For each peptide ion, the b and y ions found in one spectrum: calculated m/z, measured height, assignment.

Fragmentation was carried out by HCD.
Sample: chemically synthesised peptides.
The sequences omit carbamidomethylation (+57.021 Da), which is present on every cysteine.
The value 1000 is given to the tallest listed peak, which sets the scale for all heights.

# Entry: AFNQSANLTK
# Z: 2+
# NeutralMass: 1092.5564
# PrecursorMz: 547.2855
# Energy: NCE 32
|| Peak m/z || Relative || Annotation ||
|| 147.113 || 140 || y(1) ||
|| 219.113 || 430 || b(2) ||
|| 248.160 || 290 || y(2) ||
|| 333.156 || 120 || b(3) ||
|| 361.245 || 120 || y(3) ||
|| 381.211 || 20 || y(7)++ ||
|| 438.233 || 80 || y(8)++ ||
|| 461.214 || 30 || b(4) ||
|| 475.287 || 180 || y(4) ||
|| 511.767 || 40 || y(9)++ ||
|| 546.325 || 310 || y(5) ||
|| 548.246 || 20 || b(5) ||
|| 633.357 || 940 || y(6) ||
|| 761.415 || 360 || y(7) ||
|| 846.410 || 10 || b(8) ||
|| 875.458 || 1000 || y(8) ||
|| 1022.527 || 20 || y(9) ||
//

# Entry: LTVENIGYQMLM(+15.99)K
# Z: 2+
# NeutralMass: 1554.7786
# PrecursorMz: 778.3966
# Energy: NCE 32
|| Peak m/z || Relative || Annotation ||
|| 147.113 || 150 || y(1) ||
|| 215.139 || 510 || b(2) ||
|| 294.148 || 440 || y(2) ||
|| 314.207 || 50 || b(3) ||
|| 407.232 || 270 || y(3) ||
|| 443.250 || 120 || b(4) ||
|| 500.254 || 20 || y(8)++ ||
|| 538.273 || 280 || y(4) ||
|| 557.293 || 170 || b(5) ||
|| 666.331 || 160 || y(5) ||
|| 670.377 || 90 || b(6) ||
|| 829.395 || 170 || y(6) ||
|| 886.416 || 1000 || y(7) ||
|| 999.500 || 240 || y(8) ||
|| 1113.543 || 280 || y(9) ||
|| 1242.586 || 260 || y(10) ||
|| 1341.654 || 110 || y(11) ||
//

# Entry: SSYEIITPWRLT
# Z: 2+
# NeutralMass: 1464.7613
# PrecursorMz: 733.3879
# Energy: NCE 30
|| Peak m/z || Relative || Annotation ||
|| 120.066 || 50 || y(1) ||
|| 175.071 || 10 || b(2) ||
|| 233.150 || 40 || y(2) ||
|| 338.135 || 30 || b(3) ||
|| 389.251 || 80 || y(3) ||
|| 467.177 || 150 || b(4) ||
|| 575.330 || 40 || y(4) ||
|| 580.261 || 150 || b(5) ||
|| 672.383 || 1000 || y(5) ||
|| 673.859 || 20 || b(11)++ ||
|| 693.345 || 40 || b(6) ||
|| 773.430 || 850 || y(6) ||
|| 794.393 || 20 || b(7) ||
|| 886.515 || 560 || y(7) ||
|| 1233.626 || 20 || b(10) ||
//

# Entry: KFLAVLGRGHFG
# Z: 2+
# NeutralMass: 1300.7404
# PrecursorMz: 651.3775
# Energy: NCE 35
|| Peak m/z || Relative || Annotation ||
|| 223.108 || 149 || y(2) ||
|| 276.171 || 194 || b(2) ||
|| 360.167 || 75 || y(3) ||
|| 389.255 || 164 || b(3) ||
|| 417.188 || 105 || y(4) ||
|| 460.292 || 119 || b(4) ||
|| 513.796 || 30 || y(10)++ ||
|| 540.327 || 75 || b(10)++ ||
|| 559.360 || 105 || b(5) ||
|| 573.289 || 45 || y(5) ||
|| 587.330 || 30 || y(11)++ ||
|| 613.861 || 30 || b(11)++ ||
|| 630.311 || 418 || y(6) ||
|| 743.395 || 746 || y(7) ||
|| 842.463 || 552 || y(8) ||
|| 913.500 || 1000 || y(9) ||
|| 1026.584 || 926 || y(10) ||
|| 1079.647 || 45 || b(10) ||
|| 1173.653 || 508 || y(11) ||
//

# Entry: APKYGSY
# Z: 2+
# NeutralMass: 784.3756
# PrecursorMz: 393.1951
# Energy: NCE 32
|| Peak m/z || Relative || Annotation ||
|| 169.097 || 120 || b(2) ||
|| 182.081 || 870 || y(1) ||
|| 269.113 || 330 || y(2) ||
|| 326.135 || 50 || y(3) ||
|| 357.676 || 1000 || y(6)++ ||
|| 460.255 || 110 || b(4) ||
|| 489.198 || 140 || y(4) ||
|| 517.277 || 50 || b(5) ||
|| 604.309 || 120 || b(6) ||
|| 617.293 || 850 || y(5) ||
|| 714.346 || 560 || y(6) ||
//

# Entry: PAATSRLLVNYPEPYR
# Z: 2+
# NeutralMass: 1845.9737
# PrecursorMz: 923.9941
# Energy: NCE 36
|| Peak m/z || Relative || Annotation ||
|| 169.097 || 210 || b(2) ||
|| 175.119 || 560 || y(1) ||
|| 240.134 || 230 || b(3) ||
|| 341.182 || 50 || b(4) ||
|| 435.235 || 1000 || y(3) ||
|| 512.301 || 80 || b(10)++ ||
|| 584.315 || 60 || b(6) ||
|| 661.330 || 310 || y(5) ||
|| 824.394 || 170 || y(6) ||
|| 938.437 || 300 || y(7) ||
|| 1023.595 || 230 || b(10) ||
|| 1037.505 || 250 || y(8) ||
|| 1150.589 || 250 || y(9) ||
|| 1186.658 || 260 || b(11) ||
|| 1263.673 || 230 || y(10) ||
|| 1412.753 || 400 || b(13) ||
//

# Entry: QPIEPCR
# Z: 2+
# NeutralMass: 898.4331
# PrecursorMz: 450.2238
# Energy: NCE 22
|| Peak m/z || Relative || Annotation ||
|| 175.119 || 30 || y(1) ||
|| 335.150 || 20 || y(2) ||
|| 337.668 || 50 || y(5)++ ||
|| 386.195 || 30 || y(6)++ ||
|| 432.202 || 1000 || y(3) ||
|| 561.245 || 200 || y(4) ||
|| 674.329 || 140 || y(5) ||
//

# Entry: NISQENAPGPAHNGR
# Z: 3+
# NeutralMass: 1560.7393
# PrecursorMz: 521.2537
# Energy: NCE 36
|| Peak m/z || Relative || Annotation ||
|| 175.119 || 30 || y(1) ||
|| 228.134 || 170 || b(2) ||
|| 232.140 || 50 || y(2) ||
|| 242.125 || 30 || y(4)++ ||
|| 315.166 || 20 || b(3) ||
|| 326.170 || 130 || y(6)++ ||
|| 346.183 || 100 || y(3) ||
|| 354.680 || 90 || y(7)++ ||
|| 403.207 || 430 || y(8)++ ||
|| 438.725 || 80 || y(9)++ ||
|| 483.242 || 170 || y(4) ||
|| 495.747 || 20 || y(10)++ ||
|| 554.279 || 50 || y(5) ||
|| 560.268 || 30 || y(11)++ ||
|| 651.332 || 180 || y(6) ||
|| 667.813 || 50 || y(13)++ ||
|| 708.354 || 210 || y(7) ||
|| 805.406 || 1000 || y(8) ||
|| 876.443 || 120 || y(9) ||
|| 990.486 || 110 || y(10) ||
|| 1119.529 || 90 || y(11) ||
//

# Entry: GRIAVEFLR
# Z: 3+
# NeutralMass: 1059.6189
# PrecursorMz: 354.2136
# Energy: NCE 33
|| Peak m/z || Relative || Annotation ||
|| 175.119 || 500 || y(1) ||
|| 214.130 || 240 || b(2) ||
|| 218.139 || 20 || y(3)++ ||
|| 288.203 || 330 || y(2) ||
|| 327.214 || 240 || b(3) ||
|| 398.251 || 1000 || b(4) ||
|| 435.271 || 650 || y(3) ||
|| 497.319 || 380 || b(5) ||
|| 564.314 || 530 || y(4) ||
|| 626.362 || 110 || b(6) ||
|| 663.382 || 40 || y(5) ||
//